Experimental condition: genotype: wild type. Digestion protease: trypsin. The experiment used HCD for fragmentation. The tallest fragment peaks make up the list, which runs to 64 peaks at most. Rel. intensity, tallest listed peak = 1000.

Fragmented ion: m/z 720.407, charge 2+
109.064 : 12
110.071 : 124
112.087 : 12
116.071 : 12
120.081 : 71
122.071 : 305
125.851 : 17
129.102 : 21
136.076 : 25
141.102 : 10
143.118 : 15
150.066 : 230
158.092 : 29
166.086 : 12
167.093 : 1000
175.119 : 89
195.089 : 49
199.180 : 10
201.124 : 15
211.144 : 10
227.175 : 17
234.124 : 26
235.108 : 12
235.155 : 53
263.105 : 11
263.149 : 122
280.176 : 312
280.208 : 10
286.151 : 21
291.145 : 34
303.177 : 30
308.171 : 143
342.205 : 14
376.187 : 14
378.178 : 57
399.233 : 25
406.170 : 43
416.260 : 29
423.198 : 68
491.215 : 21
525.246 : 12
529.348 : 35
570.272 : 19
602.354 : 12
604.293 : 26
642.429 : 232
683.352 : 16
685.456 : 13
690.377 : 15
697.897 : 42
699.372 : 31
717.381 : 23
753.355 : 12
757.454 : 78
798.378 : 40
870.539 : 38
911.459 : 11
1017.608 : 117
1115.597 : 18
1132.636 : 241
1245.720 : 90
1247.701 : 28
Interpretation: [Carbamidomethyl]-HLDFLDILLGAR (prob. 0.50); else H[Carbamidomethyl]LDFLDILLGAR (prob. 0.40)
Observed mass: 1438.799 Da
Matched peaks (best match):
Imm-H	110.07
Imm-R-NH3	112.09
Imm-F	120.08
y1-NH3	158.09
a1	167.09
y1	175.12
b1	195.09
internal IL-CO	199.18
internal IL	227.18
internal DF-CO	235.11
internal DF	263.11
a2	280.18
y3-NH3	286.15
y3	303.18
b2	308.17
internal LDI	342.21
internal LDF	376.19
y4-NH3	399.23
y4	416.26
b3	423.20
internal DFLD	491.22
y5	529.35
b4	570.27
y6	642.43
b5	683.35
y7	757.45
b6	798.38
y8	870.54
b7	911.46
y9	1017.61
y10	1132.64
y11	1245.72